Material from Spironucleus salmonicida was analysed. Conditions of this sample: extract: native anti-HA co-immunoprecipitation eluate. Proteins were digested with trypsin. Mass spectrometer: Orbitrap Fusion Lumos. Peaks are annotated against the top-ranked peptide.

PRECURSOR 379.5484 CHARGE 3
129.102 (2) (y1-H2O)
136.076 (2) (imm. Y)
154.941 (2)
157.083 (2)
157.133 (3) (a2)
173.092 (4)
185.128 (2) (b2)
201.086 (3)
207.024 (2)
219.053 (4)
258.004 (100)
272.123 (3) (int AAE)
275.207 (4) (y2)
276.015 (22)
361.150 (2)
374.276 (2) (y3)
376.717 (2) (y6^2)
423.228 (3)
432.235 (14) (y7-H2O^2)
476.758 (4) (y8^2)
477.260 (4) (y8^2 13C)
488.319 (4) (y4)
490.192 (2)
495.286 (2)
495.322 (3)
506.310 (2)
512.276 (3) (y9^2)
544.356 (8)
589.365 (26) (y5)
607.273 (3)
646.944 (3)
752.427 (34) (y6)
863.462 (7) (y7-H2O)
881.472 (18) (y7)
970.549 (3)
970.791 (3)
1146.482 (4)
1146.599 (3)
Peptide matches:
  LAAEYTNVKK 0.99
Modifications: none | Chemical formula: C51H85N13O16 | Theoretical neutral mass: 1135.6237 Da | Precursor mass error: -0.3 ppm | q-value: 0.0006 | Precursor neutral mass: 1135.623 Da